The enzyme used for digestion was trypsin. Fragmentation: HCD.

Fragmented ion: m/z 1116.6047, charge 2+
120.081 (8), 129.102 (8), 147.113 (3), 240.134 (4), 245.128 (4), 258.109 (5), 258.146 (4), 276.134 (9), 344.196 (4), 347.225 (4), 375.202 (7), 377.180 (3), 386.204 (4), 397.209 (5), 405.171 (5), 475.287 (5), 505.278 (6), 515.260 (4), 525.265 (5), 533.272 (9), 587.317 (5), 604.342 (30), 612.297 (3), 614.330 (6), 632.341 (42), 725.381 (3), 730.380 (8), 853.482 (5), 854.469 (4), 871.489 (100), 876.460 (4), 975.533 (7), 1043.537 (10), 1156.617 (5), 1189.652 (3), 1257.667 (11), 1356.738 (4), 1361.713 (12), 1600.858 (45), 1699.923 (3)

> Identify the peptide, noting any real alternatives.
KEGAFVPFVTLGDPGIEQSLK - 0.99

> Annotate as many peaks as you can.
871.489 y8; 1600.858 y15; 632.341 b6; 604.342 a6; 1361.713 b13; 1257.667 y12; 1043.537 y10; 276.134 int. GAF; 533.272 b5; 129.102 y1-18; 120.081 imm F; 375.202 int. GAFV; 975.533 b9; 505.278 a5; 614.330 b6-18; 525.265 int. PGIEQ; 397.209 int. PGIE; 258.109 int. EQ; 475.287 y4; 853.482 y8-18; 1156.617 y11; 245.128 int. PF; 258.146 b2; 876.460 b8; 854.469 y8-17; 515.260 b5-18; 344.196 int. FVP; 240.134 b2-18; 1356.738 y13; 386.204 b4; 347.225 y3; 1189.652 b11; 1699.923 y16; 147.113 y1; 612.297 int. PGIEQS

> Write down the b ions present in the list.
b2, b4, b5, b6, b8, b9, b11 and b13.

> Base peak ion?
m/z 871.489 is due to y8, that is, the last 8 residues (PGIEQSLK), charge 1+.

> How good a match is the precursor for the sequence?
A theoretical m/z of 1116.5992 puts the error at +5.0 ppm.

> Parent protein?
Tryptophan synthase alpha chain (trpA, Q8X7B5), residues 15 to 35.